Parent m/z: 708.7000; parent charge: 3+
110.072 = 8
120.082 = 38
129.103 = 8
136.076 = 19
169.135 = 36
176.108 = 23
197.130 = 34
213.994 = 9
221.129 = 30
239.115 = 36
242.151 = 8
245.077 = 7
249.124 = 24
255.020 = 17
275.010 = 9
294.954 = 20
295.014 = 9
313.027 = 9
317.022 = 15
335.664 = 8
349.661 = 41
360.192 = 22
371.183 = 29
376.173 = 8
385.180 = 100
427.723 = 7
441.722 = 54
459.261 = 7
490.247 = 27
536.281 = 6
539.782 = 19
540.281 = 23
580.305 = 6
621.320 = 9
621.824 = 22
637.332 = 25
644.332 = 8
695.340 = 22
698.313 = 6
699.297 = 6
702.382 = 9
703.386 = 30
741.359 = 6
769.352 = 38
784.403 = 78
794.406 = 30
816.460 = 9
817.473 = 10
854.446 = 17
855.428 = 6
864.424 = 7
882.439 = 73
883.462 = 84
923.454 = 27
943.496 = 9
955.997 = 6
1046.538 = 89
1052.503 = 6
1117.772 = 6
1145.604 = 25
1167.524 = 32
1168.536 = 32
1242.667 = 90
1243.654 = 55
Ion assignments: 536.281 y4, 637.332 y5 +T, 784.403 y6 +F, 883.462 y7 +V, 1046.538 y8 +Y, 1145.604 y9 +V, 1242.667 y10 +P, 621.824 y10++, 943.496 y16++, 239.115 b2 +TH, 376.173 b3 +H, 698.313 b6 +ANH, 349.661 b6++, 769.352 b7 +A, 385.180 b7++, 882.439 b8 +L, 441.722 b8++, 490.247 b9++ +P, 539.782 b10++ +V, 621.320 b11++ +Y, 864.424 b8-H2O, 741.359 a7, 854.446 a8, 169.135 internal-PV-CO, 197.130 internal-PV, 221.129 internal-FT-CO, 249.124 internal-FT, 360.192 internal-PVY, 459.261 internal-PVYV, 110.072 imm H, 120.082 imm F, 136.076 imm Y, 540.281 b10++ M+1
Ranking:
#1 THHANHALPVYVFTRPTY: very strong, 99%
Error: +3.8 ppm; Matched intensity: 70%; Bond coverage: 11 of 17; Source protein: Hyaluronidase-2 (HYAL2, Q12891); Species: Homo sapiens; Neutral mass: 2123.078 Da; Order not fixed by the main ion series: T1-H2, A4-H6, R15-Y18

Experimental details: Sample species: Homo sapiens. Dissociation method: HCD.